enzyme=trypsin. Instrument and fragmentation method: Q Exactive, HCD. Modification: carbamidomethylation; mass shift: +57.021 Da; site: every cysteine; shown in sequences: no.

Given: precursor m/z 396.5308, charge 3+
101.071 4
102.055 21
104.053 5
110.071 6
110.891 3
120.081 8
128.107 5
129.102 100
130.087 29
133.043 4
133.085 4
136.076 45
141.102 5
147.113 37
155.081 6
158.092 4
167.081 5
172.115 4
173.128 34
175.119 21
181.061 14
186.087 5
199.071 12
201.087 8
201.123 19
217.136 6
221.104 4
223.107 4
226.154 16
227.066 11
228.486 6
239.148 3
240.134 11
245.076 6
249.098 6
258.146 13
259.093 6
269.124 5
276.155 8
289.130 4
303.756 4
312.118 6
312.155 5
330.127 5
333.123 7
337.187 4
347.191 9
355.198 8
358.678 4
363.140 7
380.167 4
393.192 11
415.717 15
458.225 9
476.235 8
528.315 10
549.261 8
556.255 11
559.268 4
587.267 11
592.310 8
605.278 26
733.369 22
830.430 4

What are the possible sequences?
1. EDIPKEEAEK [99%]

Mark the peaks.
129.10 [y1-H2O]; 147.11 [y1]; 130.09 [y1-NH3]; 605.28 [y5]; 733.37 [y6]; 102.06 [a1]; 415.72 [y7^2]; 258.15 [y2-H2O]; 227.07 [b2-H2O]; 587.27 [y5-H2O]; 458.23 [y4-H2O]; 347.19 [y3]; 355.20 [internal PKE]; 476.24 [y4]; 276.16 [y2]; 312.12 [internal EEA-H2O]; 245.08 [b2]; 330.13 [internal EEA]; 358.68 [y6-NH3^2]; 830.43 [y7]; 337.19 [internal PKE-H2O]

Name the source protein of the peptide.
GM03767p (mRpL12, Q9VSR5), residues 158 to 167.

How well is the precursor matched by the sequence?
The calculated m/z comes out at 396.5312, for an error of -1.0 ppm.

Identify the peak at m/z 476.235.
The ion y4 accounts for m/z 476.235: the last 4 residues (EAEK), charge 1+.